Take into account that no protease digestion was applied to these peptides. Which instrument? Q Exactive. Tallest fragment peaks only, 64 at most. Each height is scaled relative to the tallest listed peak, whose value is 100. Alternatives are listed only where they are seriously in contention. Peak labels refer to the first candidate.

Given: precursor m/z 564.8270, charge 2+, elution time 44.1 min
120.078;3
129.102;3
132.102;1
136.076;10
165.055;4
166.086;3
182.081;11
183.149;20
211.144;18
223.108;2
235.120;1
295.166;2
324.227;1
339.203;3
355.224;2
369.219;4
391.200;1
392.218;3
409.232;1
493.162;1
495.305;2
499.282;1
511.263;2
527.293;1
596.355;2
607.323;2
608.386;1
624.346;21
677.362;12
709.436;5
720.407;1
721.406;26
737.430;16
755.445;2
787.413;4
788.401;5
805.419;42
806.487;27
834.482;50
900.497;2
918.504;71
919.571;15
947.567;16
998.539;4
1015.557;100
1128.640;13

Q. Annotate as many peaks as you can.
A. 182.08 (y1 +Y), 295.17 (y2 +L), 392.22 (y3 +P), 677.36 (y5 +RE), 805.42 (y6 +Q), 918.50 (y7 +L), 1015.56 (y8 +P), 211.14 (b2 +LP), 324.23 (b3 +L), 608.39 (b5 +QR), 737.43 (b6 +E), 369.22 (b6 2+), 834.48 (b7 +P), 947.57 (b8 +L), 787.41 (y6-H2O), 788.40 (y6-NH3), 900.50 (y7-H2O), 998.54 (y8-NH3), 499.28 (y8-H2O 2+), 720.41 (b6-NH3), 409.23 (b7-NH3 2+), 183.15 (a2), 709.44 (a6), 806.49 (a7), 919.57 (a8), 1128.64 (p), 339.20 (int(PLQ)), 495.31 (int(PLQR)), 511.26 (int(QREP)), 527.29 (int(LQRE)), 624.35 (int(PLQRE)), 136.08 (imm. Y)

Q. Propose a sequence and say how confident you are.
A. LPLQREPLY (prob. 99%)